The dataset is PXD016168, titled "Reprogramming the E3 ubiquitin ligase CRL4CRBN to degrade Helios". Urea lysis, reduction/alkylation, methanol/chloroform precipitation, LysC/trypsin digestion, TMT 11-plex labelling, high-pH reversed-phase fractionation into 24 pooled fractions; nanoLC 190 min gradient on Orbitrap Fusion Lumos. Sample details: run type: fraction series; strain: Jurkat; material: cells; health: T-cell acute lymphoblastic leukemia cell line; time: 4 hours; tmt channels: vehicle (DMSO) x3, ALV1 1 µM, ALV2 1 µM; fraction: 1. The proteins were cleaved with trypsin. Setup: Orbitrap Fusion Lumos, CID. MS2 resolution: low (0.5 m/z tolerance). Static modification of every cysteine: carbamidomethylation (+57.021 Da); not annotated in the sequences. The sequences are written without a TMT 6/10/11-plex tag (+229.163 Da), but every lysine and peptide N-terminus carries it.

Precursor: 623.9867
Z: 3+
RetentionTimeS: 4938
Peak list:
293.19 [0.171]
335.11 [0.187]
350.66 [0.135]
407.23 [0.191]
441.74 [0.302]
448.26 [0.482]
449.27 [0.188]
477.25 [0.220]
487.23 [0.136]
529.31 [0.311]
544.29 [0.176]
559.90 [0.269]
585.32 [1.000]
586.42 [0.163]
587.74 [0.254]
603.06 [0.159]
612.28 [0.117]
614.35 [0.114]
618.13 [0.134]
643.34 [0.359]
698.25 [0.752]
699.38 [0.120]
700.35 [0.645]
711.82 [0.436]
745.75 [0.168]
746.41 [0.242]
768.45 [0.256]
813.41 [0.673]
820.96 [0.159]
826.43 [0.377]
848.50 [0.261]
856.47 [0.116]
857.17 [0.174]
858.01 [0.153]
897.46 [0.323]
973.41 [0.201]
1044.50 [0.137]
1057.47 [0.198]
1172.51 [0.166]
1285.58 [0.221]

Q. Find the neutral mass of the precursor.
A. 1868.938 Da. Working: subtract the proton mass 1.00728 from the m/z, then multiply by 3.

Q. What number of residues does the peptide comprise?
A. 14 residues.

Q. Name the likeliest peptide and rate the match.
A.
  PGCVGLCAQLHLCR (0.99)

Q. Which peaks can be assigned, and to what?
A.
y2+: 335.11
y3+: 448.26
y4+: 585.32
y4++: 293.19
y5+: 698.25
y6+: 826.43
y7+: 897.46
y8+: 1057.47
y8++: 529.31
y10++: 614.35
b3+: 544.29
b5+: 700.35
b5++: 350.66
b6+: 813.41
b6++: 407.23
b7+: 973.41
b7++: 487.23
b8+: 1044.50
b9+: 1172.51
b10+: 1285.58
b11++: 711.82
b12++: 768.45
b13++: 848.50
b4+ or b10++: 643.34
parent-H2O+++: 618.13
y4+ 13C: 586.42
y5+ 13C: 699.38

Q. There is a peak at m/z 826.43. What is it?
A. m/z 826.43 is assigned as y6+, that is, the last 6 residues (QLHLCR), charge 1+.

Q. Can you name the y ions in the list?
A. y2, y3, y4, y5, y6, y7, y8 and y10.

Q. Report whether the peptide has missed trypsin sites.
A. None.